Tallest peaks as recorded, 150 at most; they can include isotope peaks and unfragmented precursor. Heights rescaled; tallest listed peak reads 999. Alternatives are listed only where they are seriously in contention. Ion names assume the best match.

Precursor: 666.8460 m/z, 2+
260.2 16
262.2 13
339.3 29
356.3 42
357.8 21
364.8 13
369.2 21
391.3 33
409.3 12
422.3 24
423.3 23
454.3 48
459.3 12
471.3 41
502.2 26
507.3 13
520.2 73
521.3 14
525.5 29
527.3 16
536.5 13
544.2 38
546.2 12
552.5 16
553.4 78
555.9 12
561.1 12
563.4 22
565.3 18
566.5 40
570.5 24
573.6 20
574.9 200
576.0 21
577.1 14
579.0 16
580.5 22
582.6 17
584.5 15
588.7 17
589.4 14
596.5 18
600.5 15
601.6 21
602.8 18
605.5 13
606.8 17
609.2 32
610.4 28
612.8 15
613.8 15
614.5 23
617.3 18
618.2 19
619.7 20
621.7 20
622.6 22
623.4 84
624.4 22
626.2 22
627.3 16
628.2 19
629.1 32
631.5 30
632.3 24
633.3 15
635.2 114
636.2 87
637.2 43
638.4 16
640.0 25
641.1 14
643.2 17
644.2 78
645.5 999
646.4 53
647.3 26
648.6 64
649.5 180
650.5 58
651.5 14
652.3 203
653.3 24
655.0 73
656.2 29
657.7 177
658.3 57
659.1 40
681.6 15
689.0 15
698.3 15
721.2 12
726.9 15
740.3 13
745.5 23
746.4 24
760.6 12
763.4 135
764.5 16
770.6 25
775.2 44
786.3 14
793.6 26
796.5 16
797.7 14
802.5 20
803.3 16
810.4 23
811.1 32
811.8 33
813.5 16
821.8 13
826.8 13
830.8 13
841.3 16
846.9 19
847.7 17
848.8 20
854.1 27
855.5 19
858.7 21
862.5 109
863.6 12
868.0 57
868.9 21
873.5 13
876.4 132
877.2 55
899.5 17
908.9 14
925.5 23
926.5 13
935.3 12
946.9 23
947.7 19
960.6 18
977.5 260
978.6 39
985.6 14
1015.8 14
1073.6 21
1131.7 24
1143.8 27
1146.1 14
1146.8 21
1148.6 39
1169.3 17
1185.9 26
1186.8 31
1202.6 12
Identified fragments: b3 at 356.3, y3 at 391.3, b4-NH3 at 454.3, b4 at 471.3, y4 at 520.2, y4+i at 521.3, b5 at 570.5, y9^2 at 574.9, y5 at 635.2, p-H2O^2 at 657.7, y6-NH3 at 746.4, y6 at 763.4, y6+i at 764.5, y7 at 862.5, y7+i at 863.6, b8-NH3 at 925.5, b8-NH3+i at 926.5, y8 at 977.5, y8+i at 978.6, b9 at 1073.6, y9 at 1148.6
Candidates:
1. LAK(+43.01)DVQDEMLK (confidence 75%)
2. (+43.01)-LAKDVQDEMLK (confidence 15%)
Species: Bacillus subtilis
Neutral mass: 1331.677 Da

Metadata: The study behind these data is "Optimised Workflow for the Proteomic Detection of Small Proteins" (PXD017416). The analysed material came from Bacillus subtilis subsp. subtilis str. 168. Experimental condition: strain: 168 trp+; material: cells; extract: Lys-C digest; method: LTQ Orbitrap Elite, CID. How were the ions fragmented? By CID. Fragment masses are of low resolution, good to about 0.5 m/z.